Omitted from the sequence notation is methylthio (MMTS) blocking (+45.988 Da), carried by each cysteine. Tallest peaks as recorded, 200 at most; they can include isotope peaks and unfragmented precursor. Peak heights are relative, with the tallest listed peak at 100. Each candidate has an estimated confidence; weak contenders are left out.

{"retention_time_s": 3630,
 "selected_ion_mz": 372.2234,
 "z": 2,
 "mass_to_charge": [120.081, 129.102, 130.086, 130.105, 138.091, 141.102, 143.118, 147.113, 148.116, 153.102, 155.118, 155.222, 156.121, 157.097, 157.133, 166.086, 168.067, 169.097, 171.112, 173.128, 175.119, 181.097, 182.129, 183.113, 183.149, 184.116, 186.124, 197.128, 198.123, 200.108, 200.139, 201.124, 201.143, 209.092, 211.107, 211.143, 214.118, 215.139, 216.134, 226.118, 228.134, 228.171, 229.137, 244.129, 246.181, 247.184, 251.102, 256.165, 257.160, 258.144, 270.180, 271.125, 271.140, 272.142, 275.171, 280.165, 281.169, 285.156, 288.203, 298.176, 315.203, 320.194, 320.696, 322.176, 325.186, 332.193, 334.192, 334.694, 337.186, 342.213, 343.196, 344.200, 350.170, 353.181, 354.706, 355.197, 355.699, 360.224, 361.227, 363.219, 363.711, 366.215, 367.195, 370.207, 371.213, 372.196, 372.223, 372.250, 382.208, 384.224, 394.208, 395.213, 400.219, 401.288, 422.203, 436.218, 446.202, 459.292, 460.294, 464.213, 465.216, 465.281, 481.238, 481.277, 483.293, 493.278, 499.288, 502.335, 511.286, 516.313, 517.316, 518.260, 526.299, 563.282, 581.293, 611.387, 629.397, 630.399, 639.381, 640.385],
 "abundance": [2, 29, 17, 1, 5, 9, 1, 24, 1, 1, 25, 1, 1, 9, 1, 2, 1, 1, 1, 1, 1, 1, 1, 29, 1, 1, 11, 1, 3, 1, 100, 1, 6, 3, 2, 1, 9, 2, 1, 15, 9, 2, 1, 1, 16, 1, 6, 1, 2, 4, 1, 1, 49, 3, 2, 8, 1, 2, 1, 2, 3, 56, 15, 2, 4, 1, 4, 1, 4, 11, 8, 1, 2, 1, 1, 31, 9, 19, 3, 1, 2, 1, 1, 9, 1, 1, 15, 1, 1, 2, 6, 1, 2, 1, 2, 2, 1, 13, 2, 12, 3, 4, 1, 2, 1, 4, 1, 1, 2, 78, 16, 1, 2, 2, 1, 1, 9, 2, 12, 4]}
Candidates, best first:
* NLGVNVK (0.99)
Formula: C32H58N10O10
Precursor mass error: -2.0 ppm
Share of listed intensity explained: 59%
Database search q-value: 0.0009
Neutral mass: 742.432 Da
Cleavage: one end was not made by the enzyme
Fragment assignments: y1-18 129.102; y1-17 130.086; y1-18+i 130.105; internal LG-28 143.118; y1 147.113; y1+i 148.116; internal GV 157.097; internal LG 171.112; internal VN-28 186.124; a2 200.139; a2+i 201.143; b2-17 211.107; internal VN 214.118; b2 228.134; y2-18 228.171; b2+i 229.137; y2 246.181; y2+i 247.184; a3 257.160; internal LGV 270.180; internal GVN 271.140; internal GVN+i 272.142; b3 285.156; y6^2 315.203; y3-18 342.213; y3-17 343.196; y3-17+i 344.200; y3 360.224; y3+i 361.227; p-18^2 363.219; p-17^2 363.711; b4-18 366.215; b4-17 367.195; internal GVNV 370.207; internal GVNV+i 371.213; p^2 372.223; b4 384.224; y4 459.292; y4+i 460.294; b5-17 481.238; y5-17 499.288; y5 516.313; y5+i 517.316; y6 629.397; y6+i 630.399

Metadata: The sample was obtained from Marchantia polymorpha. Digestion: trypsin. Instrument: Orbitrap Exploris 480; fragmentation: HCD.